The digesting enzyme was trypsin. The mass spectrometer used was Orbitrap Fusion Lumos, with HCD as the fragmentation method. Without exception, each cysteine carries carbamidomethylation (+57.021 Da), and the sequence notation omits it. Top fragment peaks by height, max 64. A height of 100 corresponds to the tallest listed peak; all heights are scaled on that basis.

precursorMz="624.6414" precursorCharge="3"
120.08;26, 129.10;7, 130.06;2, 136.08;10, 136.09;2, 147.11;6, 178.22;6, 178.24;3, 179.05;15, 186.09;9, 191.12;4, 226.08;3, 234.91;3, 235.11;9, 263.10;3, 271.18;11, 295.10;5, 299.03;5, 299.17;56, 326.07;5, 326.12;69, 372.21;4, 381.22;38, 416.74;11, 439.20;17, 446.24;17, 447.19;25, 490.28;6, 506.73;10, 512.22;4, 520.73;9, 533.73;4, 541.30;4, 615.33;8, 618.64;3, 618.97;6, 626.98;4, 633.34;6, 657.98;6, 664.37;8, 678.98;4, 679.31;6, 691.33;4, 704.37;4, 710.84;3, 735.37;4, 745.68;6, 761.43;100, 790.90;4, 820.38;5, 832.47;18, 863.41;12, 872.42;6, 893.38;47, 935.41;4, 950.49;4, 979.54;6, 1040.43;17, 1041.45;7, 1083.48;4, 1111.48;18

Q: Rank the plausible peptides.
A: YQRENSDFAPFRVDK (prob. 0.99)

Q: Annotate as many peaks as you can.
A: 147.11 = y1 +K | 664.37 = y5 | 761.43 = y6 +P | 381.22 = y6++ | 832.47 = y7 +A | 416.74 = y7++ | 979.54 = y8 +F | 490.28 = y8++ | 790.90 = y13++ | 691.33 = b5 | 893.38 = b7 +SD | 447.19 = b7++ | 1040.43 = b8 +F | 520.73 = b8++ | 1111.48 = b9 +A | 863.41 = b14++ | 129.10 = y1-H2O | 372.21 = y6-H2O++ | 512.22 = b8-NH3++ | 1083.48 = a9 | 618.64 = prec-H2O+++ | 618.97 = prec-NH3+++ | 235.11 = internal DF-CO | 263.10 = internal DF | 615.33 = internal PFRVD | 120.08 = imm(F) | 136.08 = imm(Y)

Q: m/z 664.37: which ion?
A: The ion y5 gives the peak at m/z 664.37; it corresponds to the last 5 residues (FRVDK), charge 1+.

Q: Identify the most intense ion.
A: m/z 761.43 is y6: the last 6 residues (PFRVDK), charge 1+.